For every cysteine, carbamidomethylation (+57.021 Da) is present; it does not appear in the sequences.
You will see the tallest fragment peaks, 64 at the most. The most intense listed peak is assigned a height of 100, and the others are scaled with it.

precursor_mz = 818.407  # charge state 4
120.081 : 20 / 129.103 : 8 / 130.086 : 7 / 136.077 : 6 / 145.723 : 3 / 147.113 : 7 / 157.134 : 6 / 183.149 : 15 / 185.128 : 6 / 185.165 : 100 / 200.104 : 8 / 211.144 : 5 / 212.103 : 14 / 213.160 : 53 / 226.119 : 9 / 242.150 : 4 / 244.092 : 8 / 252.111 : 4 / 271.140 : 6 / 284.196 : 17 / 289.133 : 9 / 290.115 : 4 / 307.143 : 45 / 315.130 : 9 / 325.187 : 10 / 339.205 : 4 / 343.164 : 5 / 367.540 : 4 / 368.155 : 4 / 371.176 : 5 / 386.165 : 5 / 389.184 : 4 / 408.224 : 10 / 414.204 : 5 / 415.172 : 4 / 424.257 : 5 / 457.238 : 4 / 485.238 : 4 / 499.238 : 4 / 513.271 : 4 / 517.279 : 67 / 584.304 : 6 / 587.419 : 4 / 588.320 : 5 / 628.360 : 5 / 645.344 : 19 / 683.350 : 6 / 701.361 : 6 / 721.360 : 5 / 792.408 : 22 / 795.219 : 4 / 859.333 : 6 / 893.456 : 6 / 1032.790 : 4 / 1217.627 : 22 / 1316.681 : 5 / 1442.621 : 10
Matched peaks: 147.113: y1 +K | 307.143: y2 +C | 517.279: y4 +PI | 588.320: y5 +A | 645.344: y6 +G | 792.408: y7 +F | 893.456: y8 +T | 1217.627: y11 +PNL | 1316.681: y12 +V | 213.160: b2 +VL | 284.196: b3 +A | 129.103: y1-H2O | 130.086: y1-NH3 | 289.133: y2-H2O | 290.115: y2-NH3 | 185.165: a2 | 157.134: internal LA-CO | 183.149: internal PI-CO | 185.128: internal LA | 200.104: internal AAG | 211.144: internal PI | 212.103: internal PN | 226.119: internal GAP | 244.092: internal GAD | 252.111: internal NH | 271.140: internal AAGA | 315.130: internal AGAD | 325.187: internal PNL | 339.205: internal GAPI | 343.164: internal GADV | 371.176: internal PIC | 415.172: internal NHY | 424.257: internal VPNL | 120.081: imm F | 136.077: imm Y
Top hit: VLAAGADVVHFDVMDNHYVPNLTFGAPICK, strong, 90%
Molecular formula: C148H224N38O42S2
Explained intensity: 83%
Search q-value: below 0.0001
From protein: Ribulose-phosphate 3-epimerase (rpe, B4F0B4)
Location: 25-54
Taxon: Proteus mirabilis
Measured neutral mass: 3269.599 Da
Order not fixed by the main ion series: V1-L2, A4-Y18, P20-L22, P27-I28

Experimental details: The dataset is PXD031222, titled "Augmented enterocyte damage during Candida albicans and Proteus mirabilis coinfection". Species in the dataset: Candida albicans and Proteus mirabilis HI4320. Sample conditions: strain: HI4320; medium: KBM cell culture medium; treatment: none (unconditioned medium); time: 5 h. Digestion: trypsin. What were the spectra measured on? Q Exactive HF.